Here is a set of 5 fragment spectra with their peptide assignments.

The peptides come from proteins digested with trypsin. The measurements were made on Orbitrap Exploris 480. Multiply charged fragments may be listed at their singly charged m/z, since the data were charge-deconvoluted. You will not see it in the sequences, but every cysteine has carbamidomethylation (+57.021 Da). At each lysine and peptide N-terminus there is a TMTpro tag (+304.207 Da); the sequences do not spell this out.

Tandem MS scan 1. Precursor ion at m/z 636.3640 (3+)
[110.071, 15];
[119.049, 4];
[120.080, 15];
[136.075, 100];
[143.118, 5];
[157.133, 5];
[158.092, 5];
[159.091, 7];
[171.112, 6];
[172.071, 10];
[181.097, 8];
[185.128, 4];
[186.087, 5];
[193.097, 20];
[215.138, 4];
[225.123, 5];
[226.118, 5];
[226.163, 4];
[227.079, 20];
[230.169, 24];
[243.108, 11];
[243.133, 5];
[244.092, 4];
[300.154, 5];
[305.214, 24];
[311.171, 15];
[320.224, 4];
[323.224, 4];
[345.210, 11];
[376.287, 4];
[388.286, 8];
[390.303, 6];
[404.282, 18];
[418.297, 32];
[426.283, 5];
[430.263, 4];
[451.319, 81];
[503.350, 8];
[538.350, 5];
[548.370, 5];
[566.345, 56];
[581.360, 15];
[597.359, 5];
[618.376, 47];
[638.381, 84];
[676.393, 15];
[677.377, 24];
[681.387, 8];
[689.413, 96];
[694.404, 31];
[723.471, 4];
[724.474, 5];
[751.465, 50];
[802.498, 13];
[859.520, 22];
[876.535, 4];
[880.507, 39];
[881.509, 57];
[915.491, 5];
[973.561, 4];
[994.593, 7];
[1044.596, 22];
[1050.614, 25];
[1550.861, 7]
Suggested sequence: LYGIELGYQDK
Confidence in the match: near certain, 99%
Close rivals: n/a
Precursor mass error: +0.2 ppm; Measured neutral mass: 1906.070 Da; Cleavage: one end was not made by the enzyme
Fragment matches: 136.075 [imm Y], 638.381 [b3+], 451.319 [y1+], 566.345 [y2+], 751.465 [b4+], 880.507 [b5+], 418.297 [b1+], 694.404 [y3+], 1050.614 [b7+], 677.377 [y3-NH3+], 305.214 [intact tag], 581.360 [b2+], 676.393 [y3-H2O+], 171.112 [int(GI)], 390.303 [a1+], 225.123 [int(IE-H2O)], 243.133 [int(IE)], 300.154 [int(GIE)], 143.118 [int(GI-CO)], 215.138 [int(IE-CO)], 723.471 [a4+], 244.092 [int(QD)], 226.163 [y1++]

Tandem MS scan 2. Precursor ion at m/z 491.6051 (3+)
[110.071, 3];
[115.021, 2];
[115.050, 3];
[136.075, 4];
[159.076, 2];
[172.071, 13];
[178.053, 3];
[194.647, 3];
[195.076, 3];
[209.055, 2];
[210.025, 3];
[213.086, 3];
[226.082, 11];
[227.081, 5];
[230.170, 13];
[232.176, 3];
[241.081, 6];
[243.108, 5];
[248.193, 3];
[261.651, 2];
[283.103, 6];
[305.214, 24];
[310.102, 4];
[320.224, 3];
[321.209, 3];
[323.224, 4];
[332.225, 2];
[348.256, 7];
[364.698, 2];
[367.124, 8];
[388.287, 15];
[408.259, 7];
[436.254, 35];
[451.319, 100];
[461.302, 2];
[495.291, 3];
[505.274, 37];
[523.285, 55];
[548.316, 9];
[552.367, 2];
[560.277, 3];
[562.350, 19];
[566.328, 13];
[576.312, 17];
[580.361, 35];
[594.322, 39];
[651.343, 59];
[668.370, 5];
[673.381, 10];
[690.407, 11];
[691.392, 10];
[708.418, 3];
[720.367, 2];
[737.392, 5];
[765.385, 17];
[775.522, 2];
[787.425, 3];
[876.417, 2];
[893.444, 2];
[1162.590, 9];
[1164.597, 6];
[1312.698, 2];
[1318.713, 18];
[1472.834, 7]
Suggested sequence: MSAGNQEK
Confidence in the match: near certain, 99%
Close rivals: n/a
Precursor mass error: -1.0 ppm; Measured neutral mass: 1471.793 Da; Cleavage: one end was not made by the enzyme
Fragment matches: 451.319 [y1+], 651.343 [b4+], 523.285 [b2+], 594.322 [b3+], 505.274 [b2-H2O+], 436.254 [b1+], 580.361 [y2+], 305.214 [intact tag], 562.350 [y2-H2O+], 576.312 [b3-H2O+], 765.385 [b5+], 172.071 [int(GN)], 566.328 [a3+], 690.407 [y3-H2O+], 691.392 [y3-NH3+], 408.259 [a1+], 243.108 [int(NQ)], 737.392 [a5+], 708.418 [y3+], 495.291 [a2+], 893.444 [b6+], 876.417 [b6-NH3+], 159.076 [int(SA)]

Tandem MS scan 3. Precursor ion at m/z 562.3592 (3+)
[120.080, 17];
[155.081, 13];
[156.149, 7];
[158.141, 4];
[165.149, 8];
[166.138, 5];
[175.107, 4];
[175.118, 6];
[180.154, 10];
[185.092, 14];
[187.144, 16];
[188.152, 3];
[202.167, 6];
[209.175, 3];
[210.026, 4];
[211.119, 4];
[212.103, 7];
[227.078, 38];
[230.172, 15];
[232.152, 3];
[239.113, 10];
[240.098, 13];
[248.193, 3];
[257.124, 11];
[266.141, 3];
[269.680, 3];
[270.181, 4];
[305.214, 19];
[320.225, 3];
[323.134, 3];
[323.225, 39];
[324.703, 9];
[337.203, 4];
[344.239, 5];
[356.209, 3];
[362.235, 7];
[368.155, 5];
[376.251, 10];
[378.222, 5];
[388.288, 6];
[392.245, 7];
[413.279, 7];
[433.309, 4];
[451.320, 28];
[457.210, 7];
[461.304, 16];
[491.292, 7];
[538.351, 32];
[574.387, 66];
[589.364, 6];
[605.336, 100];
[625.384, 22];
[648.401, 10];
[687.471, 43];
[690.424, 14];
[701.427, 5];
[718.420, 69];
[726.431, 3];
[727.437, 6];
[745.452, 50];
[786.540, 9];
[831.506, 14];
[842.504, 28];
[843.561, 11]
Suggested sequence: GVLLVGPPGT(-18.01)GK
Confidence in the match: very likely, 85%
Close rivals: n/a
Precursor mass error: +1.5 ppm; Measured neutral mass: 1684.056 Da
Fragment matches: 574.387 [b3+], 745.452 [y5+], 687.471 [b4+], 451.320 [y1+], 842.504 [y6+], 305.214 [intact tag], 461.304 [b2+], 843.561 [b6+], 648.401 [y4+], 786.540 [b5+], 324.703 [y4++], 362.235 [b1+], 491.292 [y8-NH3++], 727.437 [y5-H2O+], 270.181 [int(LVG)], 433.309 [a2+]

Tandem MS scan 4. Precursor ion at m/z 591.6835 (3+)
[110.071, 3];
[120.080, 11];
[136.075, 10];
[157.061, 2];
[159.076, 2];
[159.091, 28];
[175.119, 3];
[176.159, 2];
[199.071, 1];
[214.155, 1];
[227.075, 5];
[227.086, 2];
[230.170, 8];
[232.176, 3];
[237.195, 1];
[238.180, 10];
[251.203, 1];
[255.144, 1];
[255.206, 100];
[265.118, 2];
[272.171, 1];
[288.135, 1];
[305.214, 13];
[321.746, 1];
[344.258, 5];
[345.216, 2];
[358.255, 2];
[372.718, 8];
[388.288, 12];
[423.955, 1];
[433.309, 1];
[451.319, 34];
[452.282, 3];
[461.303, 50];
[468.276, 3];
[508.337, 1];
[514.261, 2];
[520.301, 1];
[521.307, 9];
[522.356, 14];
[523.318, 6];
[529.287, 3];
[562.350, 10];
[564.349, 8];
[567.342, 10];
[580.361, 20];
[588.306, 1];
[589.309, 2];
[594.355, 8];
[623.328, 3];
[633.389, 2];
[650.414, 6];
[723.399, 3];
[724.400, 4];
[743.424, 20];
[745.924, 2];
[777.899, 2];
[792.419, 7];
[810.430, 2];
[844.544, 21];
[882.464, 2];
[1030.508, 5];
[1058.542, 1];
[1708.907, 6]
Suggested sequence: FAAESAQLQAK with an M+1 precursor
Confidence in the match: very likely, 90%
Close rivals: n/a
Measured neutral mass: 1772.029 Da (M+1 peak)
Fragment matches: 451.319 [y1+], 522.356 [y2+], 305.214 [intact tag], 120.080 [imm F], 594.355 [b3+], 792.419 [b5-H2O+], 523.318 [b2+], 650.414 [y3+], 724.400 [b4+ isotope], 723.399 [b4+], 452.282 [b1+], 633.389 [y3-NH3+], 810.430 [b5+], 433.309 [y1-H2O+]

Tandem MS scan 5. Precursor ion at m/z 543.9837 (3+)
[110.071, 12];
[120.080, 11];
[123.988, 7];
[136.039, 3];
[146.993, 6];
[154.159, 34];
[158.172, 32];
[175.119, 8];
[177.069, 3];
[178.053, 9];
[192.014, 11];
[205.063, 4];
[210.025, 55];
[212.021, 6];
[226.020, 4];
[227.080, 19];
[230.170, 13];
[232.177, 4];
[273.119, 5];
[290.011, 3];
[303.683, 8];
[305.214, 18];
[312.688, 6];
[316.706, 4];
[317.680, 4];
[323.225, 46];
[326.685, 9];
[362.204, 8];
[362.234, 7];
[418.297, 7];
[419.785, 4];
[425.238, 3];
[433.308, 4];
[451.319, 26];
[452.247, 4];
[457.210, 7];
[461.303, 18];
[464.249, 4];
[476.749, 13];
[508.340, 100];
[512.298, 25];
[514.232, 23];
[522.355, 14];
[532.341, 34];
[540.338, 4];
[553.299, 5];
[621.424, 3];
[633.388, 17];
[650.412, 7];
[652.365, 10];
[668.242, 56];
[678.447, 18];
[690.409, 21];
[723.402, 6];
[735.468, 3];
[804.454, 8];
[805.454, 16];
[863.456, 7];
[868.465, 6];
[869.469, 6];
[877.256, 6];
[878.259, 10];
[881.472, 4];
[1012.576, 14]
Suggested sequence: GVATGNM(+15.99)GIGK with an M+1 precursor
Confidence in the match: near certain, 99%
Close rivals: n/a
Measured neutral mass: 1628.929 Da (M+1 peak)
Fragment matches: 508.340 [y2+], 532.341 [b3+], 451.319 [y1+], 690.409 [b5+], 461.303 [b2+], 678.447 [y4+], 305.214 [intact tag], 633.388 [b4+], 805.454 [b6+ isotope], 804.454 [b6+], 362.234 [b1+], 273.119 [int(TGN)], 433.308 [a2+], 621.424 [y3+]